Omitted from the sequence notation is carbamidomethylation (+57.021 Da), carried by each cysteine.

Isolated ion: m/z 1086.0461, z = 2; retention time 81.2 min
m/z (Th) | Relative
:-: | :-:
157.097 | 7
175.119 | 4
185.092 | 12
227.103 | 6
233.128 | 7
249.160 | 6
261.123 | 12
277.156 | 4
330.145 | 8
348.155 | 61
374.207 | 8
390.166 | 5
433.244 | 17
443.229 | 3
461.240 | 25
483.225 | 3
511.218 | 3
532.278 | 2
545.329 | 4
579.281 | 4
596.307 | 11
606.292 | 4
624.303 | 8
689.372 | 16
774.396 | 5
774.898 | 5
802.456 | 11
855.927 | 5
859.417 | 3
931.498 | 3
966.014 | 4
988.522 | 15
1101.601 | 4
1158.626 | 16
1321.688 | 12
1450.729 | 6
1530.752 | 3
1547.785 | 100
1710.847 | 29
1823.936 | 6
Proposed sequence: SPYIYPEYGLGELPQAFAR, 99%
Formula: C103H147N23O29; Error: +1.9 ppm; Order taken from the database: S1-P2, P14-A18
Annotated peaks:
- 1547.785: y14
- 348.155: b3
- 1710.847: y15
- 461.240: b4
- 433.244: a4
- 689.372: y6
- 1158.626: y11
- 988.522: y9
- 1321.688: y12
- 261.123: internal PY
- 185.092: b2
- 802.456: y7
- 596.307: a5
- 624.303: b5
- 330.145: b3-H2O
- 374.207: internal PYI
- 233.128: internal PY-CO
- 157.097: a2
- 227.103: internal PE
- 249.160: internal YI-CO
- 1823.936: y16
- 1450.729: y13
- 390.166: internal YPE
- 774.898: y14++ 13C
- 774.396: y14++
- 855.927: y15++
- 1101.601: y10
- 277.156: internal YI
- 606.292: b5-H2O
- 175.119: y1
- 931.498: y8
- 443.229: b4-H2O
- 1530.752: y14-NH3

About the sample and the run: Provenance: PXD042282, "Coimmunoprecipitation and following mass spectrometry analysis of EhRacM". The origin of the sample is Entamoeba histolytica HM-1:IMSS. The sample: strain: HM-1:IMSS; material: trophozoites; genotype: HA-EhRacM overexpression; treatment: DSP crosslinking; medium: BIS medium; extract: anti-HA co-immunoprecipitation eluate. For digestion, trypsin was used. Recorded on Orbitrap Fusion Lumos.